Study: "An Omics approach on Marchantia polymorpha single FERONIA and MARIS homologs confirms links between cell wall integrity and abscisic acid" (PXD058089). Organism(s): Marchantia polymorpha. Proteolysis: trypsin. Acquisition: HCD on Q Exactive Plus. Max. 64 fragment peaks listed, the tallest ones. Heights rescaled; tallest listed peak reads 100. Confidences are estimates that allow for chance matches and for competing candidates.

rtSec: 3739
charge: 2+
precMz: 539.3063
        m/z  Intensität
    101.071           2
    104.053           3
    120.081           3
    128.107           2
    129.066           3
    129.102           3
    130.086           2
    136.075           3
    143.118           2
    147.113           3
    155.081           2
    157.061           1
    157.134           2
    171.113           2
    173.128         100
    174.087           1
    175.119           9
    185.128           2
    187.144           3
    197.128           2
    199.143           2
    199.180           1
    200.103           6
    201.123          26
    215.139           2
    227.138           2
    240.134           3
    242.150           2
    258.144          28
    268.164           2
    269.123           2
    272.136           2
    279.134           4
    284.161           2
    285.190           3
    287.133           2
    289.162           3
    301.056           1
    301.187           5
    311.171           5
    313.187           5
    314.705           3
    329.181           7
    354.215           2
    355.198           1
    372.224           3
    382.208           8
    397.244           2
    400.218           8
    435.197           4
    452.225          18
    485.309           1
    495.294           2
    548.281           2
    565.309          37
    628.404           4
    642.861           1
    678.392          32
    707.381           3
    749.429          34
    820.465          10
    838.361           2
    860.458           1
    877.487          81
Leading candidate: SLGAAIIYNR
Chance of being right: 99%
Modified residues: none | Molecular formula: C48H80N14O14 | Precursor error: +0.2 ppm | Bond coverage: 8 of 9 | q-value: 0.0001 | Protein: Uncharacterized protein (AXG93_3102s1480, A0A176W9S1) | Protein positions: 238-247
Annotated peaks: 175.119 (y1), 289.162 (y2), 452.225 (y3), 565.309 (y4), 678.392 (y5), 749.429 (y6), 820.465 (y7), 877.487 (y8), 201.123 (b2), 258.144 (b3), 329.181 (b4), 400.218 (b5), 272.136 (y2-NH3), 435.197 (y3-NH3), 548.281 (y4-NH3), 860.458 (y8-NH3), 240.134 (b3-H2O), 311.171 (b4-H2O), 382.208 (b5-H2O), 495.294 (b6-H2O), 173.128 (a2), 301.187 (a4), 372.224 (a5), 101.071 (int. GA-CO), 129.066 (int. GA), 143.118 (int. LG-CO), 157.134 (int. AI-CO), 171.113 (int. LG), 185.128 (int. AI), 200.103 (int. GAA), 242.150 (int. LGA), 313.187 (int. LGAA), 136.075 (immonium Y)